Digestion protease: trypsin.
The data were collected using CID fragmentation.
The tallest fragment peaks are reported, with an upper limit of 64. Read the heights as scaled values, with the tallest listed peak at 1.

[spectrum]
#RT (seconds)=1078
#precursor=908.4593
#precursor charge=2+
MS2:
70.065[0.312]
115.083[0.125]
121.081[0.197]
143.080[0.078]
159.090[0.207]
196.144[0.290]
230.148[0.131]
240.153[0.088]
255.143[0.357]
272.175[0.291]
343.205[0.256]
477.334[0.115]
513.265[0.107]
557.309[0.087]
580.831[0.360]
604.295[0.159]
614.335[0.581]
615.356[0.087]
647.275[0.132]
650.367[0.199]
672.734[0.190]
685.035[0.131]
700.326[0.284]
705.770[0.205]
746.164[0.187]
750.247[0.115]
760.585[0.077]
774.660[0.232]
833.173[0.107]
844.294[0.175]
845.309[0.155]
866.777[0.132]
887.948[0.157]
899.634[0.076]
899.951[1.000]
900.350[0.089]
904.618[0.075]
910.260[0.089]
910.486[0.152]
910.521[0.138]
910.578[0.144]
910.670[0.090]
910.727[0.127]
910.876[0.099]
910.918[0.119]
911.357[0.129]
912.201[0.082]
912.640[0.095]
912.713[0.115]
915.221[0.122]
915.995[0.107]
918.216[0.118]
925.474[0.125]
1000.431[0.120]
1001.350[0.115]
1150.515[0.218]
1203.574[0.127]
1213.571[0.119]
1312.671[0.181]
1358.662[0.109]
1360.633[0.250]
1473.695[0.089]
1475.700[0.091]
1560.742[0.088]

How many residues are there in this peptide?
15 amino acid residues.

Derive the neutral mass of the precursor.
A neutral mass of 1814.904 Da follows from (m/z − 1.00728) × 2.

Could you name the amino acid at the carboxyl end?
R, that is, arginine.

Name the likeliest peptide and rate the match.
1) VRSPQVEEYNGVWPR (very strong, 99%)

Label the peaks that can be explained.
70.065 (immonium P), 159.090 (immonium W), 255.143 (y2-NH3), 272.175 (y2), 343.205 (b3), 557.309 (y4), 614.335 (y5), 650.367 (b6-NH3), 899.951 (parent-NH3 2+), 925.474 (b8), 1358.662 (b12), 1473.695 (y12), 1560.742 (y13)

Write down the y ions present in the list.
y2, y4, y5, y12 and y13.

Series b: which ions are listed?
b3, b8 and b12.

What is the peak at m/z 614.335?
You are looking at y5 at m/z 614.335, which corresponds to the last 5 residues (GVWPR), charge 1+.